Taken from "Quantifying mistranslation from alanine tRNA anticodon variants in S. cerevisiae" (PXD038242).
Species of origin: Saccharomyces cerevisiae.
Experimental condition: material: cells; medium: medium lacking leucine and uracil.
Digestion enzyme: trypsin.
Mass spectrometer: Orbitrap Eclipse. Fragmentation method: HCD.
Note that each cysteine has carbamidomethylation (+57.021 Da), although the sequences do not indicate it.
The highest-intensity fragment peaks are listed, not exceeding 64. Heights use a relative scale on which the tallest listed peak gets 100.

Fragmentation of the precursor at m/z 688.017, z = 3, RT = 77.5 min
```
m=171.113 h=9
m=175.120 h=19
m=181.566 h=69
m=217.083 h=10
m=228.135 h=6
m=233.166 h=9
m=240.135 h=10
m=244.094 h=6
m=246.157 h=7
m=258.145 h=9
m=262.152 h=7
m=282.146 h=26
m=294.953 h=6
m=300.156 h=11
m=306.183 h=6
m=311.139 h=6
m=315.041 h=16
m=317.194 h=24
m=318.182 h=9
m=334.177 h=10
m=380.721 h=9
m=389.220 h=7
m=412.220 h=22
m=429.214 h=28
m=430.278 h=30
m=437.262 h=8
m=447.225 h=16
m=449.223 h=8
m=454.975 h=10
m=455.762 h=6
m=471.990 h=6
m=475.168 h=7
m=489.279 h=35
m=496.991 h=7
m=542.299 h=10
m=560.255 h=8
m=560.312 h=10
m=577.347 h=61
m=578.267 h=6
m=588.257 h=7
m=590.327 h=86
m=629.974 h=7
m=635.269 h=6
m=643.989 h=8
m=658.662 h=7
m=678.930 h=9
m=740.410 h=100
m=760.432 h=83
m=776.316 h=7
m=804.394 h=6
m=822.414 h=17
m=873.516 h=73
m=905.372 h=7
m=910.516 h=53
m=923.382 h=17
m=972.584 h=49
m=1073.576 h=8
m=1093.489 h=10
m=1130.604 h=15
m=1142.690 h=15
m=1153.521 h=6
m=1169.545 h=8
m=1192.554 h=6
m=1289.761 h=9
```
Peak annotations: y6 = 740.410, y5 = 577.347, y7 = 910.516, y4 = 430.278, b3-H2O = 429.214, b2-H2O = 282.146, y3 = 317.194, y1 = 175.120, b3 = 447.225, y9 = 1130.604, b2 = 300.156, b4 = 560.312, b4-H2O = 542.299, y8 = 1073.576, internal FLQ = 389.220, y2 = 246.157, y7^2+ = 455.762
Likeliest peptide: EK(ac)FLQDEGYK(ac)YFIAAR (fairly high, 90%)
Explained intensity: 36% | Bonds covered: 12 of 15 | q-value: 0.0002 | Measured neutral mass: 2061.029 Da